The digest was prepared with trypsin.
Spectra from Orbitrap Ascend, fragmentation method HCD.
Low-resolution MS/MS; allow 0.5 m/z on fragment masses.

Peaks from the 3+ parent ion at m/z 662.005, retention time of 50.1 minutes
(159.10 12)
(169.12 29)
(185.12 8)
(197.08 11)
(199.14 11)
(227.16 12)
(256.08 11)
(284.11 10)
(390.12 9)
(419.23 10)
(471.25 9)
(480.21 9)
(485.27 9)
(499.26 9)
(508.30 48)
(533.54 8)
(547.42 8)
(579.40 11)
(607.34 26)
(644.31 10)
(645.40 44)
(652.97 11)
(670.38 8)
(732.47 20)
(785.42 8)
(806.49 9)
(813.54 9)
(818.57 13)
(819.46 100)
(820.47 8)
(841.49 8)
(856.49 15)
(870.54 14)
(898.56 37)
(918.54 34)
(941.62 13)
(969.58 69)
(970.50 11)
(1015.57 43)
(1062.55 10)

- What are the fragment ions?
  419.23 -> y3 +YTK[Label:13C(6)15N(2)], 645.40 -> y5 +PE, 732.47 -> y6 +S, 819.46 -> y7 +S, 918.54 -> y8 +V, 1015.57 -> y9 +P, 607.34 -> b5, 841.49 -> b7 +YA, 898.56 -> b8 +G, 969.58 -> b9 +A, 485.27 -> b9^2, 670.38 -> b13^2, 579.40 -> a5, 813.54 -> a7, 870.54 -> a8, 508.30 -> b4 or y9^2, 159.10 -> imm. W, 820.47 -> y7 iso1, 970.50 -> b9 iso1

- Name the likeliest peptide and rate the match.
  LWAHVYAGAPVSSPEYTK[Label:13C(6)15N(2)]
Assignment confidence: 99%

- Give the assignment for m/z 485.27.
  m/z 485.27 is labelled b9^2, which refers to the first 9 residues (LWAHVYAGA), charge 2+.

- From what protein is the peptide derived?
  Ubiquitin-conjugating enzyme E2 K (UBE2K, P61086), residues 147 to 164.

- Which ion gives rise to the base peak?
  m/z 819.46 is y7: the last 7 residues (SSPEYTK), charge 1+.

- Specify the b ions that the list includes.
  b5, b7, b8, b9 and b13.